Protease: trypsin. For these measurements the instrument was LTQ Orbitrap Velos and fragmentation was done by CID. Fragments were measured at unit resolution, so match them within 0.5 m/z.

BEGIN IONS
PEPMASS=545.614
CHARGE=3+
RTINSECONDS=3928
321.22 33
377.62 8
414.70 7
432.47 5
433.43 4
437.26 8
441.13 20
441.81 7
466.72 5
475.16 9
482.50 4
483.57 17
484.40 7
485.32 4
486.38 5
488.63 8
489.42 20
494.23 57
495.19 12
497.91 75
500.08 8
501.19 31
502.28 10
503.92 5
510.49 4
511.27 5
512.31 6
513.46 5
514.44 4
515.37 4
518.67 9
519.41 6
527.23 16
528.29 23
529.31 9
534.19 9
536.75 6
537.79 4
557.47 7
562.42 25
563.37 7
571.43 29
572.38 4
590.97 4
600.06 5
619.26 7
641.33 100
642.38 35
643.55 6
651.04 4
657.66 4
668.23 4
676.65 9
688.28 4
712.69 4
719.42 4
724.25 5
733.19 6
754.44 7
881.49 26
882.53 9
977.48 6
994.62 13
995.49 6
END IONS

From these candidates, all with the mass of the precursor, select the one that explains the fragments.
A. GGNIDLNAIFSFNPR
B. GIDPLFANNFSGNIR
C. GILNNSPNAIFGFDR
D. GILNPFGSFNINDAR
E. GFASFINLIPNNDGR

C - GILNNSPNAIFGFDR.

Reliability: 0.99
Peak labels:
437.26	y3
494.23	y4
641.33	y5
321.22	y5^2
754.44	y6
518.67	y9^2
676.65	y12^2
512.31	b5
881.49	b9
441.13	b9^2
994.62	b10
497.91	b10^2
571.43	b11^2
562.42	y10^2 or b11-H2O^2
495.19	y4+i
642.38	y5+i
882.53	b9+i
995.49	b10+i